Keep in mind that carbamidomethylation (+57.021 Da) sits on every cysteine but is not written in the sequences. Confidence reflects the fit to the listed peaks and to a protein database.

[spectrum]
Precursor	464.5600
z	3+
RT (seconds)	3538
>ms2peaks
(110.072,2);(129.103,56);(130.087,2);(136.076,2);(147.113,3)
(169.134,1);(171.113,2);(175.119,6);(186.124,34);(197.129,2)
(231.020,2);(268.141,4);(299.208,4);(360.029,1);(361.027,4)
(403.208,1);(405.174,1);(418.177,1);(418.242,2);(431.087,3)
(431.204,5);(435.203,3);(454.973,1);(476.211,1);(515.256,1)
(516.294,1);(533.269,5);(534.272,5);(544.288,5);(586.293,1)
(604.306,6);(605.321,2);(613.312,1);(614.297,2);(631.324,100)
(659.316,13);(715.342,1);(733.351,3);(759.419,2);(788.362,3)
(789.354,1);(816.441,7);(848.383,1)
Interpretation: (-17.03)-QRYLDEADRDK
Probability: 99%
PTMs: cyclisation to pyroglutamate on the N-terminus; Precursor error: +7.5 ppm; Intensity explained: 71%; Source protein: High mobility group protein 20A (HMG20A, Q9NP66); Position in protein: 150-160; Protein's organism: Homo sapiens; Order taken from the database: Q1-R2, R9-D10
Assignments:
y1: 147.113
y3: 418.242
y4: 533.269
y5: 604.306
y6: 733.351
y7: 848.383
b2: 268.141
b3: 431.204
b4: 544.288
b5: 659.316
b6: 788.362
y1-H2O: 129.103
y1-NH3: 130.087
y4-H2O: 515.256
y5-H2O: 586.293
y6-H2O: 715.342
a3: 403.208
a4: 516.294
a5: 631.324
immonium Y: 136.076

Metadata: Sample from Homo sapiens. The sample: strain: HEK293T; material: cells; method: Q Exactive, data-dependent MS/MS. Digested with trypsin. How were the ions fragmented? By HCD.